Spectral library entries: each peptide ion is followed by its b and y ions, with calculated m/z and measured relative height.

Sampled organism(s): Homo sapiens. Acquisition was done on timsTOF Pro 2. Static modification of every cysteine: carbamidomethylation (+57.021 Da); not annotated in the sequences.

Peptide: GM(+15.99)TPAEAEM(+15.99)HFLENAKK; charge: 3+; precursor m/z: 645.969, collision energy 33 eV
306.112, 59% "b3"
460.288, 31% "y4"
589.330, 25% "y5"
667.332, 51% "y11 2+"
702.414, 35% "y6"
731.853, 42% "y12 2+"
767.372, 37% "y13 2+"
815.898, 100% "y14 2+"
849.483, 21% "y7"
866.422, 50% "y15 2+"
986.542, 36% "y8"
1133.577, 31% "y9"
1262.620, 11% "y10"
1333.657, 33% "y11"

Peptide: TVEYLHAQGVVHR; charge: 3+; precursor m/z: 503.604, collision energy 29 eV
312.178, 36% "y2"
411.246, 27% "y3"
452.249, 36% "y8 2+"
508.791, 34% "y9 2+"
510.315, 24% "y4"
567.336, 38% "y5"
590.323, 24% "y10 2+"
606.313, 23% "b5"
654.844, 100% "y11 2+"
695.395, 36% "y6"
704.378, 27% "y12 2+"
743.372, 21% "b6"
766.432, 17% "y7"
903.491, 30% "y8"
1016.575, 21% "y9"

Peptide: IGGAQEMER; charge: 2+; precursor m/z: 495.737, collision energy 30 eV
435.202, 67% "y3"
564.245, 49% "y4"
687.313, 62% "b7"
692.303, 52% "y5"
763.340, 100% "y6"
820.362, 62% "y7"
877.383, 71% "y8"

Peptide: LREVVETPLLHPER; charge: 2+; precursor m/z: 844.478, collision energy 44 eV
401.214, 100% "y3"
538.273, 68% "y4"
726.414, 99% "b6"
827.462, 75% "b7"
861.494, 51% "y7"
962.542, 9% "y8"
1037.599, 57% "b9"
1091.584, 64% "y9"
1150.683, 60% "b10"
1418.764, 29% "y12"

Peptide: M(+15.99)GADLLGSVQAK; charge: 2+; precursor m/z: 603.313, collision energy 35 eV
276.101, 57% "b3"
391.128, 64% "b4"
504.212, 69% "b5"
532.309, 45% "y5"
589.330, 100% "y6"
617.296, 65% "b6"
674.318, 59% "b7"
702.414, 42% "y7"
761.350, 82% "b8"
815.499, 66% "y8"
930.525, 34% "y9"
988.477, 27% "b10"
1001.563, 51% "y10"
1058.584, 8% "y11"
1059.514, 37% "b11"

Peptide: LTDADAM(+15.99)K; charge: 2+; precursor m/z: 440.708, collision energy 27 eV
294.148, 20% "y2"
330.166, 33% "b3"
365.185, 30% "y3"
480.212, 24% "y4"
551.249, 22% "y5"
666.276, 100% "y6"
767.324, 68% "y7"

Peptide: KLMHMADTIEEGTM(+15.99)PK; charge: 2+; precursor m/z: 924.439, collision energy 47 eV
244.166, 100% "y2"
510.286, 45% "b4"
549.270, 22% "y5"
641.326, 31% "b5"
678.313, 49% "y6"
712.363, 65% "b6"
807.355, 85% "y7"
928.438, 68% "b8"
1021.487, 76% "y9"
1041.522, 10% "b9"
1136.514, 58% "y10"
1207.551, 48% "y11"
1338.592, 67% "y12"
1356.629, 9% "b12"
1606.691, 66% "y14"

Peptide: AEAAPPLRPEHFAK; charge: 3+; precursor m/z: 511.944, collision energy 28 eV
201.087, 21% "b2"
272.124, 25% "b3"
365.218, 23% "y3"
499.283, 26% "y8 2+"
537.267, 34% "b6"
547.809, 49% "y9 2+"
596.335, 100% "y10 2+"
631.854, 37% "y11 2+"
667.372, 44% "y12 2+"
728.373, 16% "y6"
731.894, 17% "y13 2+"
884.474, 8% "y7"
1094.611, 20% "y9"
1191.663, 13% "y10"

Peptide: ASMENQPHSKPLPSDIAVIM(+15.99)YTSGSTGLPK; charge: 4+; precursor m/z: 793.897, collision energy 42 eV
244.166, 39% "y2"
290.117, 54% "b3"
330.190, 43% "y7 2+"
357.250, 50% "y3"
414.271, 40% "y4"
419.159, 45% "b4"
515.319, 16% "y5"
579.279, 75% "y11 2+"
604.280, 14% "b11 2+"
635.821, 61% "y12 2+"
659.372, 48% "y7"
661.261, 40% "b6"
685.355, 37% "y13 2+"
746.404, 91% "y8"
752.864, 36% "b14 2+"
810.378, 26% "b15 2+"
847.452, 37% "y9"
866.920, 89% "b16 2+"
902.438, 84% "b17 2+"
951.973, 100% "b18 2+"
1008.515, 65% "b19 2+"
1010.515, 46% "y10"
1110.500, 34% "b10"
1157.551, 21% "y11"
1163.564, 27% "b21 2+"
1256.659, 46% "y24 2+"
1257.604, 33% "b23 2+"
1270.635, 55% "y12"
1320.636, 23% "b12"

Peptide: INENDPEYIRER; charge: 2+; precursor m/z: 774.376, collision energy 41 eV
304.162, 73% "y2"
471.220, 60% "b4"
586.247, 86% "b5"
865.453, 60% "y6"
962.505, 56% "y7"
1077.532, 100% "y8"
1191.575, 82% "y9"
1320.618, 60% "y10"
1373.633, 23% "b11"

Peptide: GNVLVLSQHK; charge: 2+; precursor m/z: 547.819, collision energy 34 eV
271.140, 38% "b3"
284.172, 53% "y2"
384.224, 40% "b4"
412.230, 21% "y3"
499.262, 100% "y4"
612.346, 32% "y5"
711.415, 53% "y6"
824.499, 18% "y7"
923.567, 30% "y8"